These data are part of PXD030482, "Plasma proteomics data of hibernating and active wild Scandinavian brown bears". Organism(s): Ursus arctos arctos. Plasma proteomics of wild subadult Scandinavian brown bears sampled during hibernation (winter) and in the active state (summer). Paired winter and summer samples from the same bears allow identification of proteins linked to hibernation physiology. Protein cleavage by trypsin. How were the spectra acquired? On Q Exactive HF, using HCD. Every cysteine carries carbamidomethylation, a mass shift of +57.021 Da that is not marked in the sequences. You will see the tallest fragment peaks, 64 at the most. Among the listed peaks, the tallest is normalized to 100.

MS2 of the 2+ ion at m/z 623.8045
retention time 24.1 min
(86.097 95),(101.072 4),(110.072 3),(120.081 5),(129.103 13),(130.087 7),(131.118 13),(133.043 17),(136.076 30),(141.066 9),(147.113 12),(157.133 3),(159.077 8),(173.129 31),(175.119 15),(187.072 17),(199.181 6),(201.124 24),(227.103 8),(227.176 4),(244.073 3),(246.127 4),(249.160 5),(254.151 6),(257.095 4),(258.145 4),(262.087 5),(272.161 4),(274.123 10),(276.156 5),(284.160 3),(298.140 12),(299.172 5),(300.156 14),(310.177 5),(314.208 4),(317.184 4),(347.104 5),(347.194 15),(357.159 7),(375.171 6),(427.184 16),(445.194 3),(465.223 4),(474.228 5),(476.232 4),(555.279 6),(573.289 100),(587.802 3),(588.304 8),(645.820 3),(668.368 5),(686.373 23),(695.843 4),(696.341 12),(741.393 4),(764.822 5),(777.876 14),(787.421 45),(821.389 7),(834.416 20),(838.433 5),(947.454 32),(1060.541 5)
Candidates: {"ADLCTLPEAEK": "99%"}
Mods: only the fixed ones; Elemental formula: C52H87N13O20S; Error: +2.7 ppm; Cleavages seen: 9 of 10; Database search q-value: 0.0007; Precursor neutral mass: 1245.594 Da
Labelled peaks: 147.113 (y1), 276.156 (y2), 347.194 (y3), 476.232 (y4), 573.289 (y5), 686.373 (y6), 787.421 (y7), 947.454 (y8), 474.228 (y8^2), 1060.541 (y9), 187.072 (b2), 300.156 (b3), 129.103 (y1-18), 130.087 (y1-17), 258.145 (y2-18), 555.279 (y5-18), 668.368 (y6-18), 465.223 (y8-18^2), 159.077 (a2), 272.161 (a3), 227.103 (internal-PE), 244.073 (internal-CT-18), 246.127 (internal-LC-28), 262.087 (internal-CT), 274.123 (internal-LC), 298.140 (internal-PEA), 357.159 (internal-LCT-18), 375.171 (internal-LCT), 427.184 (internal-PEAE), 86.097 (immonium L/I), 133.043 (immonium C(cam))